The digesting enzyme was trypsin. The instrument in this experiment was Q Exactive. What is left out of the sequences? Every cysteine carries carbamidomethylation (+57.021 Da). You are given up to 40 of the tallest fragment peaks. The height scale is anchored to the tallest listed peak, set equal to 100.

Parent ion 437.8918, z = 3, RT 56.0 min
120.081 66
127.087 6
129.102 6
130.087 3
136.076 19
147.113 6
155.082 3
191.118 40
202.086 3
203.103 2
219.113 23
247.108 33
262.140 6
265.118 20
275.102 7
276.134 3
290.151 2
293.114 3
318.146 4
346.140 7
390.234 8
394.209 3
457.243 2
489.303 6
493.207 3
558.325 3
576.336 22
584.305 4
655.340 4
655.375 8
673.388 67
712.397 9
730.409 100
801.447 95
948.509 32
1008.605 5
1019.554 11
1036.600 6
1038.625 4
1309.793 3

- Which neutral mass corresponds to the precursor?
  Result 1310.654 Da; calc: (m/z − 1.00728) × 3.

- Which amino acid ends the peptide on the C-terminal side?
  Residue: lysine (K).

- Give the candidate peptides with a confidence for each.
  EYAFAGPSVKDK
Certainty: 99%

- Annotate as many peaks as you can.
  imm. F = 120.081; int(GP-CO) = 127.087; y1-H2O = 129.102; y1-NH3 = 130.087; imm. Y = 136.076; y1 = 147.113; int(GP) = 155.082; int(AF-CO) = 191.118; int(AF) = 219.113; y2 = 262.140; a2 = 265.118; b2-H2O = 275.102; int(FAG) = 276.134; int(AFA) = 290.151; b2 = 293.114; b3-H2O = 346.140; y3 = 390.234; y4 = 489.303; b4-H2O = 493.207; y5-H2O = 558.325; y5 = 576.336; y6-H2O = 655.375; y6 = 673.388; y7-H2O = 712.397; y7 = 730.409; y8 = 801.447; y9 = 948.509; y10 = 1019.554

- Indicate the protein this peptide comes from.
  Lysine/arginine/ornithine-binding periplasmic protein (argT, P02911, Salmonella typhimurium), residues 199 to 210 (other genes whose proteins hold it: 8).

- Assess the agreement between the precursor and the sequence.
  A theoretical m/z of 437.8908 puts the error at +2.2 ppm.